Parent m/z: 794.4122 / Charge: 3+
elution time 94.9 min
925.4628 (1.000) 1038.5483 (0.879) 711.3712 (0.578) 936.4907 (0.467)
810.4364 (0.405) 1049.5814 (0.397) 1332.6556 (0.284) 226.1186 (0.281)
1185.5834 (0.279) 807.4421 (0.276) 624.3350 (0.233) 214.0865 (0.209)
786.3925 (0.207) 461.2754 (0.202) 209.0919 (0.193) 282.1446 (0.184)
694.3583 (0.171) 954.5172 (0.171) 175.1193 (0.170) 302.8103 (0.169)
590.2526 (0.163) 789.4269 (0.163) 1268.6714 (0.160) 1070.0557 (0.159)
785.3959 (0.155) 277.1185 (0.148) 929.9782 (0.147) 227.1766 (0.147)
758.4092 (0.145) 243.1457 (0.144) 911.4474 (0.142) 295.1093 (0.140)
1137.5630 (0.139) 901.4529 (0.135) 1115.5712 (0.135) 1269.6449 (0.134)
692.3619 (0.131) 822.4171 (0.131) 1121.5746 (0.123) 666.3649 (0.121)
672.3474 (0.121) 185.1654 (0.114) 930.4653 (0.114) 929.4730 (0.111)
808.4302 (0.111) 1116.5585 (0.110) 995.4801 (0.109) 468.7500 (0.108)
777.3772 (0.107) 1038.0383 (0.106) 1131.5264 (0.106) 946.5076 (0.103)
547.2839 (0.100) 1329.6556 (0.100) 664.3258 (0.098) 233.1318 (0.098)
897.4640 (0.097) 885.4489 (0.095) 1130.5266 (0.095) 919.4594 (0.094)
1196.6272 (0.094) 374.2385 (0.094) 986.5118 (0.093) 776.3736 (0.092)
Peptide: NKPPSPPAFIFM(ox)IDVSYSNIK
Conf.: firm
Mods: oxidation on M12
Molecular formula: C111H169N25O31S
Theoretical neutral mass: 2380.2137 Da
Error: +0.4 ppm
Matched intensity: 58%
Bonds covered: 13 of 20
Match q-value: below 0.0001
Protein's organism: Mus musculus
Order taken from the database: N1-K2, P3-S5, P6-A8, N19-K21
Ion assignments:
mz,ion
226.1186,b2-NH3
243.1457,b2
282.1446,internal-PPS
295.1093,internal-FM(ox)
374.2385,y3
461.2754,y4
468.7500,b9++
547.2839,internal-PPSPPA
624.3350,y5
672.3474,b12++
711.3712,y6
786.3925,b14++
789.4269,b8
810.4364,y7
919.4594,b9-NH3
925.4628,y8
929.4730,y16++
929.9782,y16++ isotope
936.4907,b9
995.4801,b18-H2O++
1038.5483,y9
1049.5814,b10
1070.0557,y19++
1185.5834,y10
1196.6272,b11
1332.6556,y11

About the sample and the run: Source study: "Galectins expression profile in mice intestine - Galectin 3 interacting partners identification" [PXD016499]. This one is from Mus musculus. Sample details: strain: C57BL/6; material: jejunum enterocytes. The sample was digested using trypsin. Fragmented using HCD.